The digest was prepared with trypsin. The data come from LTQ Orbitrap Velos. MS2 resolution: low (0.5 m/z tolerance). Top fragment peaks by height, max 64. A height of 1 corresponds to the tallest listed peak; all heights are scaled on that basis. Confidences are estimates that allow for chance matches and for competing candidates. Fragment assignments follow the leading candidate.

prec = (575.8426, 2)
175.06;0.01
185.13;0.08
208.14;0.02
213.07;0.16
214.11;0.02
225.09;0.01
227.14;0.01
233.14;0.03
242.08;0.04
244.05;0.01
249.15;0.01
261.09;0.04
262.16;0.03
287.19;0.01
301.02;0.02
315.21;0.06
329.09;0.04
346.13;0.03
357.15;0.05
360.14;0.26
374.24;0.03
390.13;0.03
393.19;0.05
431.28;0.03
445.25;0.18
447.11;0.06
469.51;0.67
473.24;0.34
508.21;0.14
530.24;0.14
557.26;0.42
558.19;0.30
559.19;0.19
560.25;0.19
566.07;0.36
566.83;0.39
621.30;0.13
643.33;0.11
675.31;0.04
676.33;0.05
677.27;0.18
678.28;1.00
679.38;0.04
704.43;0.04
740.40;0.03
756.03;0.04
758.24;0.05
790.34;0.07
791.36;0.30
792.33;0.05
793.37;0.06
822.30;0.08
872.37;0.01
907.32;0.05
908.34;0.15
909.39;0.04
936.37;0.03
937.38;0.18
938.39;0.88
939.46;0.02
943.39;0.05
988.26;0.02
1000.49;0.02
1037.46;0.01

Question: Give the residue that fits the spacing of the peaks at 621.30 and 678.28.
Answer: With a residue mass of 57.02, glycine (G) matches the gap of 56.98.

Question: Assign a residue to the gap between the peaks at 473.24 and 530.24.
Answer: Here the gap is 57.00, a match for glycine (G) with its residue mass of 57.02.

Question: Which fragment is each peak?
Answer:
208.14,y2 +GK[Label:2H(4)]
393.19,y4 +NA
508.21,y5 +D
621.30,y6 +L
678.28,y7 +G
791.36,y8 +L
938.39,y9 +F
469.51,y9++
213.07,b2 +LV
360.14,b3 +F
473.24,b4 +L
530.24,b5 +G
643.33,b6 +L
758.24,b7 +D
872.37,b8 +N
943.39,b9 +A
1000.49,b10 +G
261.09,y3-H2O
740.40,b7-H2O
185.13,a2
445.25,a4
566.83,parent-H2O++
679.38,y7 isotope
792.33,y8 isotope
939.46,y9 isotope

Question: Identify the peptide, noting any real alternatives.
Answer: LVFLGLDNAGK[Label:2H(4)] 0.99